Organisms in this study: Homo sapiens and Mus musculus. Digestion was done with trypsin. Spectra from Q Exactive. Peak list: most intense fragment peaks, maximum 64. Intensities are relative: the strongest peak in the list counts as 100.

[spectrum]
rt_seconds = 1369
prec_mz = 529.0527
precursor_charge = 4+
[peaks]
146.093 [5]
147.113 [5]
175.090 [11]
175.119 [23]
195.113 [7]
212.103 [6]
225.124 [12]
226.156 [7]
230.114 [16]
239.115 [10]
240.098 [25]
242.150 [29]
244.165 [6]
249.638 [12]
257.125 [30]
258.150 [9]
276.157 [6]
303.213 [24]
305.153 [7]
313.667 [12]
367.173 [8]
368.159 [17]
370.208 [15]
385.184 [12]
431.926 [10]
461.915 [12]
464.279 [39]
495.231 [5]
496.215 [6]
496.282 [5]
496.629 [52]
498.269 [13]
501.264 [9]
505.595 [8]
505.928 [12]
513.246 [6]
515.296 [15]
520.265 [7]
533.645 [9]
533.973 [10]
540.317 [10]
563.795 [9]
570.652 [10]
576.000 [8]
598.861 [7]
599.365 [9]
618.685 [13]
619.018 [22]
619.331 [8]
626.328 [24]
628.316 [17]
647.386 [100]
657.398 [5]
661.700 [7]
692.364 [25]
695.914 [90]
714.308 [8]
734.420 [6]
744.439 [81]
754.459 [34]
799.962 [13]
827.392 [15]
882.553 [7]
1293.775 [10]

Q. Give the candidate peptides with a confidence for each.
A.
- IQQQQPPPGEKKPKPEKR (prob. 0.99)

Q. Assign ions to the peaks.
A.
y11++	647.39
y12++	695.91
y13++	744.44
y13+++	496.63
y12+++	464.28
y6	754.46
int. QQ	257.13
b2	242.15
y2	303.21
b5	626.33
y1	175.12
b3	370.21
b4	498.27
y14-NH3++	799.96
int. QQQ	385.18
b2-NH3	225.12
y11+++	431.93
int. PGEKK	540.32
y11	1293.78
y10++ isotope	599.37
int. KP	226.16
y7	882.55
int. PP	195.11
y10++	598.86
int. QQQQ	513.25

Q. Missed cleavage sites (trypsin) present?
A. The peptide has 2, after K11 and K17.

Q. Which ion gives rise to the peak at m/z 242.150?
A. m/z 242.150 is due to b2, that is, the first 2 residues (IQ), charge 1+.